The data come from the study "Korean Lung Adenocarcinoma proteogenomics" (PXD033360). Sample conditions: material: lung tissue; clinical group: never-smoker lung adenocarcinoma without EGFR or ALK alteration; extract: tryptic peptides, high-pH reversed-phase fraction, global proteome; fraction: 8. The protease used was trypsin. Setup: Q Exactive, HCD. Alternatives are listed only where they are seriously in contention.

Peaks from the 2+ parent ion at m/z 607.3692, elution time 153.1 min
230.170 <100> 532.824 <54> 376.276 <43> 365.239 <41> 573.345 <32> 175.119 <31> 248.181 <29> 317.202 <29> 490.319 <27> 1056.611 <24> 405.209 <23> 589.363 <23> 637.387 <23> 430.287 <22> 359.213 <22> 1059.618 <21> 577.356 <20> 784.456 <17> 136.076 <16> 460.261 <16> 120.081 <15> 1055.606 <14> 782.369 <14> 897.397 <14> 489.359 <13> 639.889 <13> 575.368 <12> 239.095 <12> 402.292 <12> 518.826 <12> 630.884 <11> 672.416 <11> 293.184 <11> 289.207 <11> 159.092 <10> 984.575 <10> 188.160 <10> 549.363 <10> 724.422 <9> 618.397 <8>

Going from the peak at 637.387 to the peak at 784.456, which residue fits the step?
The gap equals 147.069 and corresponds to phenylalanine (F), which has a residue mass of 147.068.

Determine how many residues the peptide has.
It contains 7 residues.

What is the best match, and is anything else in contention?
(tmt)-SLFFGGK(tmt) (prob. 99%)

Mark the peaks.
- y1, 376.276
- y3, 490.319
- y4, 637.387
- y5, 784.456
- b1, 317.202
- b2, 430.287
- b3, 577.356
- b4, 724.422
- a1, 289.207
- a2, 402.292
- a3, 549.363
- immonium F, 120.081
- intact tag, 230.170

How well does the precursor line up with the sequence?
The theoretical value, m/z 607.3709, yields a relative error of -2.8 ppm.

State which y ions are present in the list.
y1, y3, y4 and y5.

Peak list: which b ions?
b1, b2, b3 and b4.

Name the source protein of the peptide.
tRNA endonuclease ANKZF1 (ANKZF1, Q9H8Y5), residues 304 to 310.